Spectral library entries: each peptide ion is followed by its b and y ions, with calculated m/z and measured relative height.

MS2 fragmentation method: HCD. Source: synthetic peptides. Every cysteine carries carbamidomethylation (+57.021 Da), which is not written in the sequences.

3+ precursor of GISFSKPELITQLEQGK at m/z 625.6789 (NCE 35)
147.113 999 y1
171.113 767 b2
204.134 294 y2
258.145 341 b3
332.193 280 y3
461.235 199 y4
480.263 141 b9²⁺
574.320 469 y5
628.348 145 y11²⁺
702.378 401 y6
803.426 618 y7
809.446 155 y14²⁺
846.436 187 b8
852.962 284 y15²⁺
959.520 225 b9
1072.604 168 b10
1255.689 317 y11

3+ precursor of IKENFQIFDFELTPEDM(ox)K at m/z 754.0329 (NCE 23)
147.113 14 y1
242.186 30 b2
294.148 70 y2
318.139 167 y5²⁺
368.663 82 y6²⁺
371.229 12 b3
380.703 28 b6²⁺
409.175 40 y3
425.205 34 y7²⁺
437.245 24 b7²⁺
485.272 14 b4
489.726 12 y8²⁺
510.779 9 b8²⁺
538.218 21 y4
563.260 41 y9²⁺
568.293 103 b9²⁺
620.774 11 y10²⁺
632.340 40 b5
635.271 999 y5
641.827 49 b10²⁺
694.308 22 y11²⁺
706.348 233 b11²⁺
736.318 602 y6
750.850 14 y12²⁺
760.399 129 b6
762.890 102 b12²⁺
813.414 156 b13²⁺
814.879 5 y13²⁺
849.402 358 y7
873.483 158 b7
888.413 4 y14²⁺
926.462 7 b15²⁺
978.445 132 y8
983.975 6 b16²⁺
1009.956 5 y16²⁺
1020.551 64 b8
1125.513 53 y9
1135.578 128 b9
1240.540 61 y10
1282.647 45 b10
1387.609 29 y11
1411.689 119 b11
1500.693 5 y12
1524.773 27 b12
1625.821 21 b13

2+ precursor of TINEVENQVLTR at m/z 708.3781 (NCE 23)
175.119 111 y1
215.139 293 b2
276.167 253 y2
329.182 160 b3
389.251 248 y3
430.235 42 y7²⁺
458.225 318 b4
488.319 164 y4
557.293 168 b5
601.312 639 y10²⁺
616.378 114 y5
657.854 34 y11²⁺
686.336 89 b6
730.421 300 y6
800.378 29 b7
859.463 999 y7
928.437 72 b8
958.532 619 y8
1027.505 111 b9
1087.574 267 y9
1140.589 46 b10
1201.617 751 y10